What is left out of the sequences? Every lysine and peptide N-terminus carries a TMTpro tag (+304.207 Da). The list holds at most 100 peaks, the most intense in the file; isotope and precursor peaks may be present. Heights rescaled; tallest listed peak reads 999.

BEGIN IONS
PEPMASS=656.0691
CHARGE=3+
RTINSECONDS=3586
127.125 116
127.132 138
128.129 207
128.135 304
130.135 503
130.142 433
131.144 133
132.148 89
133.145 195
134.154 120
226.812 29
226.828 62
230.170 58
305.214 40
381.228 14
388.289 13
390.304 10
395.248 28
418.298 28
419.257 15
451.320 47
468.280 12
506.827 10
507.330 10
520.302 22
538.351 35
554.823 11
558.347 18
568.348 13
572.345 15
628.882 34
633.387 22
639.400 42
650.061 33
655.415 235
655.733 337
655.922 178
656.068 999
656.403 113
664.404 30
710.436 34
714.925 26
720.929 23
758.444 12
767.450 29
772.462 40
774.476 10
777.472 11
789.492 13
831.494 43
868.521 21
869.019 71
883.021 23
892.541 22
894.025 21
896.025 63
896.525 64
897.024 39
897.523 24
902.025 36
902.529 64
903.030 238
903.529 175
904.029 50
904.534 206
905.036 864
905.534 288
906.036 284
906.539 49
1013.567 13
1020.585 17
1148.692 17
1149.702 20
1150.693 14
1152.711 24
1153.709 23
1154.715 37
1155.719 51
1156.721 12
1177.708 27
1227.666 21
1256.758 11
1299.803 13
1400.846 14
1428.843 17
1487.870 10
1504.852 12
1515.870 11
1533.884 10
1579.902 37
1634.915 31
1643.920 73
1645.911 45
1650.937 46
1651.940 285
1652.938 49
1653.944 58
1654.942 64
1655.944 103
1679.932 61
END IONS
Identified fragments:
451.320 y1
538.351 y2
639.400 y3
710.436 y4
1177.708 y9
774.476 y12^2
419.257 b1
520.302 b2
633.387 b3
789.492 b4
395.248 b4^2
572.345 b8^2
1256.758 b9
628.882 b9^2
664.404 b10^2
1428.843 b11
714.925 b11^2
1515.870 b12
758.444 b12^2
772.462 b4-NH3
868.521 b5-H2O
1013.567 b7-NH3
1400.846 a11
650.061 precursor-H2O^3
656.068 precursor^3
305.214 whole tag
127.125 reporter
127.132 reporter
128.129 reporter
128.135 reporter
130.135 reporter
130.142 reporter
131.144 reporter
132.148 reporter
133.145 reporter
134.154 reporter
656.403 precursor^3 iso1
Proposed sequence: NTIRPGSLLATSK
Confidence in the match: 99%
Elemental formula: C74[13C]14H154N20[15N]4O25; Monoisotopic mass: 1965.1868 Da; Cleavages seen: 9 of 12; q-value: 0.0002; Protein: Uncharacterized protein (Bd2744, Q6MJM8); Protein's organism: Bdellovibrio bacteriovorus; Residues the ladder does not order: P5-L8

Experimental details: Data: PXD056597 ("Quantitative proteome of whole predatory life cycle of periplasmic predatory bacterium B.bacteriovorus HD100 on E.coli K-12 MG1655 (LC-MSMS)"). Sample source (organism): Bdellovibrio bacteriovorus HD100. The sample: strain: HD100 and K-12 MG1655; material: cell pellet; genotype: wild type; medium: Ca/HEPES buffer. The protein sample was treated with trypsin for digestion. Source instrument: Orbitrap Fusion Lumos.